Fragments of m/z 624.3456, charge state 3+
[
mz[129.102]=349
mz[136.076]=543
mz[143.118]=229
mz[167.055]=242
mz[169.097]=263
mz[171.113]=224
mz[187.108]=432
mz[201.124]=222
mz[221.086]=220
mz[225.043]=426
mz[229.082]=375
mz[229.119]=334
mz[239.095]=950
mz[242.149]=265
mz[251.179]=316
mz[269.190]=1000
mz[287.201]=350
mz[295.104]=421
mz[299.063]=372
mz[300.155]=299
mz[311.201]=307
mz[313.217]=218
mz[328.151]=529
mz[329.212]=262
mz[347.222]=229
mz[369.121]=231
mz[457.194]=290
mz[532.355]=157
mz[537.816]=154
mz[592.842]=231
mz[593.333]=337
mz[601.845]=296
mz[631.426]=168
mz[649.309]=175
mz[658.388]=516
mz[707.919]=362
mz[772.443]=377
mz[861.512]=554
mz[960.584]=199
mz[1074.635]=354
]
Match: (ac)-ADVEVLQNVTEVKKTR
Chance of being right: 0.99
Lower-ranked matches: nothing close
Formula: C80H139N23O28; Share of listed intensity explained: 38%; Bonds covered: 10 of 15; From protein: LIM zinc-binding domain-containing protein (HERILL_LOCUS4763, A0A7R8UKG8); Residues: 2-17; Species: Hermetia illucens; Neutral mass: 1870.015 Da; Stretches of unproven order: A1-D2, T10-E11, K13-R16
Interpreted peaks: b2 at 229.082 | a3 at 300.155 | b3 at 328.151 | b4 at 457.194 | y4 at 532.355 | y9++ at 537.816 | y10-H2O++ at 592.842 | y10-NH3++ at 593.333 | y10++ at 601.845 | y5 at 631.426 | y11++ at 658.388 | y12++ at 707.919 | y13++ at 772.443 | y7 at 861.512 | y8 at 960.584 | y9 at 1074.635

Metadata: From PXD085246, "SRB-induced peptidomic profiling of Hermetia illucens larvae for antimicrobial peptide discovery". Source organism: Hermetia illucens. Experimental condition: material: whole larvae; time: fifth-instar larvae, 24 h after challenge; treatment: untreated control; extract: 8 M urea lysate, ultrafiltration filtrate (peptides). Prep note: protease digestion skipped. Fragment spectra were generated by HCD and measured on Q Exactive HF-X.